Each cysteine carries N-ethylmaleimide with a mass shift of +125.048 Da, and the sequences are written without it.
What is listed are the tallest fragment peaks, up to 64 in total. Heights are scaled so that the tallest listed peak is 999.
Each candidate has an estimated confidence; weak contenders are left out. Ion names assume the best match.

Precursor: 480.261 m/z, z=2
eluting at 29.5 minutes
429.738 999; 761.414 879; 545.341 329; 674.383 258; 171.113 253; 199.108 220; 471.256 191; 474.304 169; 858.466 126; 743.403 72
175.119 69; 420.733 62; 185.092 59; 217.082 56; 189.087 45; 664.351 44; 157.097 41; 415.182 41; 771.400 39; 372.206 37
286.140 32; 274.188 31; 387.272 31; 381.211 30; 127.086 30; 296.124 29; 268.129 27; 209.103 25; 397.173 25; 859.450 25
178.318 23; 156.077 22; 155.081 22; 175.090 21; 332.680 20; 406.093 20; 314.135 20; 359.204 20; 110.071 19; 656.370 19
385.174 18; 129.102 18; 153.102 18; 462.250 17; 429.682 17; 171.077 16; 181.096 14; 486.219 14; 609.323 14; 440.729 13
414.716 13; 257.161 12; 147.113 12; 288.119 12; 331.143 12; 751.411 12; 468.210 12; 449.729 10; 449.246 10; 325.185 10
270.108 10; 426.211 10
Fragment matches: {"y1 +R": 175.12, "y2 +V": 274.19, "y3 +I": 387.27, "y4 +S": 474.30, "y5 +A": 545.34, "y6 +E": 674.38, "y7 +S": 761.41, "y7++": 381.21, "y8 +P": 858.47, "y8++": 429.74, "b2 +TP": 199.11, "b3 +S": 286.14, "b4 +E": 415.18, "b5 +A": 486.22, "y2-NH3": 257.16, "y6-H2O": 656.37, "y7-H2O": 743.40, "y7-H2O++": 372.21, "y8-H2O++": 420.73, "b2-H2O": 181.10, "b3-H2O": 268.13, "b4-H2O": 397.17, "b5-H2O": 468.21, "a2": 171.11, "parent-H2O++": 471.26, "internal PS-CO": 157.10, "internal PS": 185.09, "internal SE-CO": 189.09, "internal SE": 217.08, "internal SEA-H2O": 270.11, "internal SEA": 288.12, "internal PSE-H2O": 296.12, "internal PSE": 314.14, "internal PSEA": 385.17}
Interpretation: TPSEASIVR (prob. 99%)
PTMs: none
Theoretical neutral mass: 958.5084 Da
Explained intensity: 89%
Backbone bonds with an ion: 8 of 8
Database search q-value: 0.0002
Observed mass: 958.507 Da
Order not shown by the fragments: none

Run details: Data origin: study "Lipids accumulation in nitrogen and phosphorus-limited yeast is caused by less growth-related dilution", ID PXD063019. Species listed for the study: Yarrowia lipolytica and Rhodotorula toruloides. The sample: strain: IFO0880; material: cells; method: label-free data-dependent acquisition, Orbitrap Fusion Lumos. The digest was prepared with trypsin. Dissociation method: HCD.